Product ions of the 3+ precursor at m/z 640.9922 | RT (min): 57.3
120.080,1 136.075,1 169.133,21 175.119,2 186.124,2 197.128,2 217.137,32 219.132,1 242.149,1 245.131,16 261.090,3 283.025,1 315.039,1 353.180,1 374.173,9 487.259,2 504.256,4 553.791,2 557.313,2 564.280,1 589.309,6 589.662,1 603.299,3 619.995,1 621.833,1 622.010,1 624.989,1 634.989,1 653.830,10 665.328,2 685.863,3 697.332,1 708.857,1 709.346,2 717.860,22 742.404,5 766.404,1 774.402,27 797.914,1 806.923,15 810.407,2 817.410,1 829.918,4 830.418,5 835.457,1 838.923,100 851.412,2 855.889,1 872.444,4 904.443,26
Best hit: LMELQEAVRWTEM(ox)IR (confidence 99%)
Mods: oxidation on M13
Molecular formula: C83H137N23O25S2
Matched intensity: 87%
Bond coverage: 12 of 14
Stretches of unproven order: E12-I14
Peak identities: 175.12 -> y1, 217.14 -> a2, 242.15 -> internal LQ, 245.13 -> b2, 261.09 -> internal ME, 374.17 -> b3, 487.26 -> b4, 504.26 -> y7^2+, 553.79 -> y8^2+, 557.31 -> y9-64^2+, 564.28 -> y4, 589.31 -> y9^2+, 603.30 -> y14^3+, 621.83 -> y10-64^2+, 634.99 -> precursor-18^3+, 653.83 -> y10^2+, 665.33 -> y5, 685.86 -> y11-64^2+, 708.86 -> y11-18^2+, 709.35 -> y11-17^2+, 717.86 -> y11^2+, 742.40 -> y12-64^2+, 774.40 -> y12^2+, 806.92 -> y13-64^2+, 829.92 -> y13-18^2+, 830.42 -> y13-17^2+, 838.92 -> y13^2+, 851.41 -> y6, 872.44 -> y14-64^2+, 904.44 -> y14^2+

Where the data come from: In terms of species, the sample is from Homo sapiens. enzyme=trypsin. Fragmentation technique: HCD.